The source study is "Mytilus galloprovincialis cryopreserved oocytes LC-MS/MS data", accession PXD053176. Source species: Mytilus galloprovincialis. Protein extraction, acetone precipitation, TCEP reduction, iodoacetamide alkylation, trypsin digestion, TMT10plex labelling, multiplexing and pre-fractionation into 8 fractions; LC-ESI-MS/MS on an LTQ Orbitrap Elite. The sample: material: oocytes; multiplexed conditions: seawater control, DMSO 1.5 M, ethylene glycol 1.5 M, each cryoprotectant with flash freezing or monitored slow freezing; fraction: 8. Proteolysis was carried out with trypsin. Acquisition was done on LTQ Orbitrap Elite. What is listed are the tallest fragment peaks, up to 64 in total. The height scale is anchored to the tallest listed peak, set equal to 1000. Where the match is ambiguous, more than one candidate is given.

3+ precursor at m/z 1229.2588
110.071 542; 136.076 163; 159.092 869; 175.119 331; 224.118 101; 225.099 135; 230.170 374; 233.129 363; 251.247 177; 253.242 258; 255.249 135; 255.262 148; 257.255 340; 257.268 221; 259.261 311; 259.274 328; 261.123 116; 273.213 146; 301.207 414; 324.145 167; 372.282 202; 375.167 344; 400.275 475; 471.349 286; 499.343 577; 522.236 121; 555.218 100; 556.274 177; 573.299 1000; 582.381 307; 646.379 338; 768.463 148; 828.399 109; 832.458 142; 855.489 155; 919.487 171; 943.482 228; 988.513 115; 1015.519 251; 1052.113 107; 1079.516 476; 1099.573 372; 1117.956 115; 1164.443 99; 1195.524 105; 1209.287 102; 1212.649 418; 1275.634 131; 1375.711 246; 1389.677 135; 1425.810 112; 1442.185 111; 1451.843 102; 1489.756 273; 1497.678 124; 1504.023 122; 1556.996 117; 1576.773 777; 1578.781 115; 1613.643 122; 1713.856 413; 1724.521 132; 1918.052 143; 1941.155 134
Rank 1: (tmt)-AVVM(ox)WSC(cam)PYNFWWHSNYLGVGLAEPATER [99%]
Modified residues: a TMT 6/10/11-plex tag on the N-terminus, oxidation on M4 and carbamidomethylation on C7
Molecular formula: C168[13C]4H242N41[15N]O45S2
Monoisotopic mass: 3684.7485 Da
Error: +1.6 ppm
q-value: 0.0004
Order not shown by the fragments: P8-W13, H14-S15, G19-V20, G21-E24, P25-E28
Ions assigned: 110.071 is immonium H, 136.076 is immonium Y, 159.092 is immonium W, 175.119 is y_1, 225.099 is int HS, 230.170 is intact tag, 233.129 is int PY-28, 261.123 is int PY, 273.213 is a_1, 301.207 is b_1, 324.145 is int WH, 372.282 is a_2, 375.167 is int PYN, 400.275 is b_2, 471.349 is a_3, 499.343 is b_3, 522.236 is int PYNF, 556.274 is y_5-17, 573.299 is y_5, 582.381 is b_4-64, 646.379 is b_4, 768.463 is b_5-64, 832.458 is b_5, 855.489 is b_6-64, 919.487 is b_6, 943.482 is y_9, 1015.519 is b_7-64, 1079.516 is b_7, 1099.573 is y_11, 1212.649 is y_12, 1275.634 is b_9-64, 1375.711 is y_13, 1389.677 is b_10-64, 1489.756 is y_14, 1713.856 is y_16